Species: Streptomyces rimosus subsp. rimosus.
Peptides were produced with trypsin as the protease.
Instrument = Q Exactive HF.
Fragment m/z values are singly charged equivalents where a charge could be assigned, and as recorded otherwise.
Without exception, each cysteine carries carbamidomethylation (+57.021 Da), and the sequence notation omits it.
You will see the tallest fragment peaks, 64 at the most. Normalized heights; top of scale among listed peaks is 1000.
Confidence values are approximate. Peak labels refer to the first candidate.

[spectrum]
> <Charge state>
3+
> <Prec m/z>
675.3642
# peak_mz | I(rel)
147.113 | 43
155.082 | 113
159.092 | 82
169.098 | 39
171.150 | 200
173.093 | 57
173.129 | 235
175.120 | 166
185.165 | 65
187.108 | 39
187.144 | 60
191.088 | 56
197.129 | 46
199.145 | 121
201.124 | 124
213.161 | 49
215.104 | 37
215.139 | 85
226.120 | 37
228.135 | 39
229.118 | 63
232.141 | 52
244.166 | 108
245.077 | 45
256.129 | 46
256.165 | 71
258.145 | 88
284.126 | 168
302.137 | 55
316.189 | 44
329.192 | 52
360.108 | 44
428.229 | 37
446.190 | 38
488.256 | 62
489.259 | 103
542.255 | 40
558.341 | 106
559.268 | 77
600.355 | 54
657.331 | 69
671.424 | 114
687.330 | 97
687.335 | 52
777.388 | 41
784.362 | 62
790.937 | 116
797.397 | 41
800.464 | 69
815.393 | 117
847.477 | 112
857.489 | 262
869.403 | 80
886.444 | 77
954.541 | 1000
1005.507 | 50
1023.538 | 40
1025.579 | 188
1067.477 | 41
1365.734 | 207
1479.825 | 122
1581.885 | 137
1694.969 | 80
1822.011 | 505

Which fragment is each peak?
175.12 -> y1; 558.34 -> y5; 671.42 -> y6; 800.46 -> y7; 857.49 -> y8; 954.54 -> y9; 1025.58 -> y10; 446.19 -> b3; 559.27 -> b4; 687.33 -> b5; 815.39 -> b6; 869.40 -> b7-17; 226.12 -> APG internal; 256.17 -> AIA internal; 284.13 -> PGE internal; 428.23 -> WLQ internal; 159.09 -> Imm-W

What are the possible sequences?
QMWLQQAIAPGEINAVVR, probability 99%

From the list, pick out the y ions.
y1, y5, y6, y7, y8, y9 and y10.

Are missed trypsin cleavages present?
Zero.